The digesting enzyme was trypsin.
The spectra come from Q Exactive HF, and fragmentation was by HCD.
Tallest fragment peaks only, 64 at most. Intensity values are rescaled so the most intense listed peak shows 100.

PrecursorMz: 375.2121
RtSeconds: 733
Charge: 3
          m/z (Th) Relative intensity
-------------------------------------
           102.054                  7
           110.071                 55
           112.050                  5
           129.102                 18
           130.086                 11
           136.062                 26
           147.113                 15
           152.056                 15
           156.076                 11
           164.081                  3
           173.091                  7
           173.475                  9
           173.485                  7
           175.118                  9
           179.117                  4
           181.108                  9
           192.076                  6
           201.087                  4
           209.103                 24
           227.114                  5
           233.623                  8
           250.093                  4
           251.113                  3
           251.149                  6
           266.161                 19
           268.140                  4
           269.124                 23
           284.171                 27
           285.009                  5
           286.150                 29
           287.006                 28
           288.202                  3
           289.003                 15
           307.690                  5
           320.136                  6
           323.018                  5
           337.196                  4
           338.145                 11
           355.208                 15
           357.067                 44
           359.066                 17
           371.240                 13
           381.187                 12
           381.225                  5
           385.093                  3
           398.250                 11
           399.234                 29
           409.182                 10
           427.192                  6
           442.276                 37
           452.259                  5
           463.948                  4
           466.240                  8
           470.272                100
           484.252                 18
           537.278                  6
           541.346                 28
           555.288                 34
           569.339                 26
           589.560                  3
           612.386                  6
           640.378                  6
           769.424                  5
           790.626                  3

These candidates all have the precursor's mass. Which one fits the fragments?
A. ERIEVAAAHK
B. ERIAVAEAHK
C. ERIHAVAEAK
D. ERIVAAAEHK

Candidate B, ERIAVAEAHK.

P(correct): 99%
Peak identities: [(102.054, "a1"), (110.071, "imm H"), (129.102, "y1-H2O"), (130.086, "y1-NH3"), (147.113, "y1"), (173.091, "internal AE-CO"), (181.108, "internal AH-CO"), (201.087, "internal AE"), (209.103, "internal AH"), (233.623, "y4-H2O++"), (266.161, "y2-H2O"), (268.140, "b2-H2O"), (269.124, "b2-NH3"), (284.171, "y2"), (286.150, "b2"), (320.136, "internal EAH-H2O"), (337.196, "y3-H2O"), (338.145, "internal EAH"), (355.208, "y3"), (371.240, "a3"), (381.225, "b3-H2O"), (399.234, "b3"), (409.182, "internal AEAH"), (442.276, "a4"), (452.259, "b4-H2O"), (466.240, "y4-H2O"), (470.272, "b4"), (484.252, "y4"), (537.278, "y5-H2O"), (541.346, "a5"), (555.288, "y5"), (569.339, "b5"), (612.386, "a6"), (640.378, "b6"), (769.424, "b7")]